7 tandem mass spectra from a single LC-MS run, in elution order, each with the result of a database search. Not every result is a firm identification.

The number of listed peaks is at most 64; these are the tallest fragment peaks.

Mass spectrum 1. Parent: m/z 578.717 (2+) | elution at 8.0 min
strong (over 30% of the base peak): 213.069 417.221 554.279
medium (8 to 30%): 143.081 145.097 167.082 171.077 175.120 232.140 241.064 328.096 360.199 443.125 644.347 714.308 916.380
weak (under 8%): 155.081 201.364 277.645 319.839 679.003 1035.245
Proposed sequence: C[Pyro-carbamidomethyl]PSDC[Carbamidomethyl]HGQGR, 75%
What each peak is:
- 175.12: y1
- 213.07: a2
- 232.14: y2
- 241.06: b2
- 277.65: y5^2
- 328.10: b3
- 360.20: y3
- 417.22: y4
- 443.13: b4
- 554.28: y5
- 714.31: y6
- 916.38: y8

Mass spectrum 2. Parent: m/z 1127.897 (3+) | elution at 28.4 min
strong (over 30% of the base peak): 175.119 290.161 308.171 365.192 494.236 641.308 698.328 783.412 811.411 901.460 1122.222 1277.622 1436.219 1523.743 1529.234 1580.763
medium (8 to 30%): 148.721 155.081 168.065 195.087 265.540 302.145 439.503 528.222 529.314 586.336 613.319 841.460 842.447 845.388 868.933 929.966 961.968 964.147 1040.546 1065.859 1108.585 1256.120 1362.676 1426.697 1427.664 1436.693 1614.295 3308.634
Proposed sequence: GLHGEFGLP[Oxidation]GPAGPRGERGPP[Oxidation]GESGAAGPTGPIGSR, 30%
What each peak is:
- 155.08: internal GP
- 175.12: y1
- 195.09: internal HG
- 290.16: b3-H2O
- 302.15: y3-NH3
- 308.17: b3
- 365.19: b4
- 494.24: b5
- 529.31: y5
- 586.34: y6
- 641.31: b6
- 698.33: b7
- 783.41: a8
- 811.41: b8
- 841.46: y9
- 868.93: y19^2
- 901.46: b18^2
- 929.97: b19^2
- 961.97: y21^2
- 1040.55: y12
- 1122.22: p-NH3^3
- 1277.62: y28-NH3^2
- 1362.68: y30-NH3^2
- 1426.70: y16
- 1436.22: y31-NH3^2
- 1523.74: y17
- 1529.23: y33-NH3^2
- 1580.76: y18

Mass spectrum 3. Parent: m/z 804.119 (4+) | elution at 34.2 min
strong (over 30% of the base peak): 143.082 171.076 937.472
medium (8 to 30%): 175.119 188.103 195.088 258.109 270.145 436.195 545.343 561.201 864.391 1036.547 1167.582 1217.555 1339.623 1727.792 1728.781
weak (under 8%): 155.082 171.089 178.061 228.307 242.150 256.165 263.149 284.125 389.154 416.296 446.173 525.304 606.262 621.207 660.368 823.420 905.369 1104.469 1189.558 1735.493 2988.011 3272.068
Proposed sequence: GHP[Oxidation]GAP[Oxidation]GPSGSP[Oxidation]GLP[Oxidation]GVP[Oxidation]GSMGDMVNYDEIKR, 35%
What each peak is:
- 143.08: internal P[Oxidation]G-CO
- 155.08: internal GP
- 171.08: internal P[Oxidation]G
- 175.12: y1
- 195.09: b2
- 258.11: internal GSP[Oxidation]
- 270.15: internal P[Oxidation]GV
- 416.30: y3
- 436.20: b5
- 446.17: internal P[Oxidation]GSMG
- 545.34: y4
- 561.20: internal P[Oxidation]GSMGD
- 606.26: b7
- 660.37: y5
- 864.39: y15^2
- 937.47: y7
- 1036.55: y8
- 1104.47: b13
- 1167.58: y9
- 1189.56: a14
- 1217.56: b14
- 1339.62: y11
- 1727.79: y15
- 1728.78: y15 M+1

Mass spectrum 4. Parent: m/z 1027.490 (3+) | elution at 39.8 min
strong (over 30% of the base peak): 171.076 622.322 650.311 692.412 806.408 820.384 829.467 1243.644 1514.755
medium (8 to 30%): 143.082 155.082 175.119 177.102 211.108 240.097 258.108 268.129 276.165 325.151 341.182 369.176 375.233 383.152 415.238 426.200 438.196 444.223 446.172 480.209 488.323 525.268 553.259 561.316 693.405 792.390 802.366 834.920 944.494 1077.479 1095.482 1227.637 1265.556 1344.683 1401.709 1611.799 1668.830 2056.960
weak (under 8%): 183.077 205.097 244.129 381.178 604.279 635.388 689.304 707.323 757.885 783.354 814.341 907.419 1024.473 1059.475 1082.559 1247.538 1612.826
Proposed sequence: GFP[Oxidation]GPP[Oxidation]GPDGLP[Oxidation]GSMGPP[Oxidation]GTP[Oxidation]SVDHGFLVTR, 60%
What each peak is:
- 143.08: internal P[Oxidation]G-CO
- 155.08: internal GP
- 171.08: internal P[Oxidation]G
- 175.12: y1
- 177.10: a2
- 205.10: b2
- 211.11: internal PP[Oxidation]
- 240.10: internal P[Oxidation]GS-H2O
- 258.11: internal P[Oxidation]GS
- 268.13: internal P[Oxidation]GP
- 276.17: y2
- 325.15: internal GPP[Oxidation]G
- 341.18: internal GLP[Oxidation]G
- 369.18: internal PP[Oxidation]GT
- 375.23: y3
- 381.18: internal P[Oxidation]GPP[Oxidation]
- 415.24: y7^2
- 438.20: internal P[Oxidation]GPP[Oxidation]G
- 446.17: internal P[Oxidation]GSMG
- 480.21: internal PP[Oxidation]GPD
- 488.32: y4
- 553.26: internal P[Oxidation]GPDGL
- 622.32: y11^2
- 635.39: y5
- 692.41: y6
- 757.89: y14^2
- 806.41: y15^2
- 829.47: y7
- 834.92: y16^2
- 944.49: y8
- 1024.47: b11
- 1243.64: y11
- 1344.68: y12
- 1401.71: y13
- 1514.76: y14
- 1611.80: y15
- 1668.83: y16
- 2056.96: y20

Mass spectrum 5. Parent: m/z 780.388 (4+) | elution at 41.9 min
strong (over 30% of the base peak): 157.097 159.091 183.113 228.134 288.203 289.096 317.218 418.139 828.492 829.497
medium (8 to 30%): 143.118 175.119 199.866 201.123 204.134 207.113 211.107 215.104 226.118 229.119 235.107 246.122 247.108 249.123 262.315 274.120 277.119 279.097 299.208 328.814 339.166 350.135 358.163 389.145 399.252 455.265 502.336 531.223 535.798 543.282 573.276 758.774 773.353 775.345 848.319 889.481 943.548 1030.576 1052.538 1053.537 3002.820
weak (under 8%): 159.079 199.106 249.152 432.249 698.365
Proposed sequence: VGAVQYADSWDLEFEINKYSNKQDLGK at M+1, 90%
Explained intensity: 38%; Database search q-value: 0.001
What each peak is:
- 157.10: b2
- 159.09: Imm-W
- 204.13: y2
- 228.13: b3
- 299.21: y3-H2O
- 317.22: y3
- 350.14: internal YAD
- 358.16: internal DLE
- 389.15: internal DSW
- 432.25: y4
- 455.27: b5
- 543.28: y5-NH3
- 889.48: y8
- 1052.54: y9
- 1053.54: y9 M+1

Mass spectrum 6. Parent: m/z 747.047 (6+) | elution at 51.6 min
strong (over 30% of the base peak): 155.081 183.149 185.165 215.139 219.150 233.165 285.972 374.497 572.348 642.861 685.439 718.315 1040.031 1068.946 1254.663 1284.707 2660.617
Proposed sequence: AKC[Carbamidomethyl]Q[Deamidated]GYALFVFSLGPIWDDKELEDLASHPLDHHLVQLGR at M+1, 35%; else AKC[Carbamidomethyl]QGYALFVFSLGPIWDDKELEDLASHPLDHHLVQLGR at M+2, 25%
What each peak is (best match):
- 572.35: y5
- 642.86: y11^2
- 685.44: y6
- 1284.71: y11

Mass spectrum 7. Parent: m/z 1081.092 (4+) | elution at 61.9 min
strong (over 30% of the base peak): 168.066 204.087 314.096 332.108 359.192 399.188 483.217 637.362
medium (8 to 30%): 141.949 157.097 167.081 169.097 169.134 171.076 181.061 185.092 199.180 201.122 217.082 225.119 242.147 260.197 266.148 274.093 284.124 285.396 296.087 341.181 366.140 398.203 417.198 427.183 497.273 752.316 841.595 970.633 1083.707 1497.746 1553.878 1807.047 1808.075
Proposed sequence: ESDIMTTNGVIHVVDKLLYPADTPVGNDQLLEILNKLIK at M+2, 50%; else ESDIMTTN[Deamidated]GVIHVVDKLLYPADTPVGNDQLLEILNKLIK at M+1, 10%
What each peak is (best match):
- 217.08: b2
- 260.20: y2
- 284.12: internal PAD
- 314.10: b3-H2O
- 332.11: b3
- 427.18: b4-H2O
- 483.22: internal PVGND
- 841.60: y7
- 970.63: y8
- 1083.71: y9
- 1807.05: y16

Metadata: The sample was sourced from Homo sapiens. The sample: clinical group: healthy. Digestion enzyme: trypsin. Mass spectrometer Q Exactive, fragmentation HCD.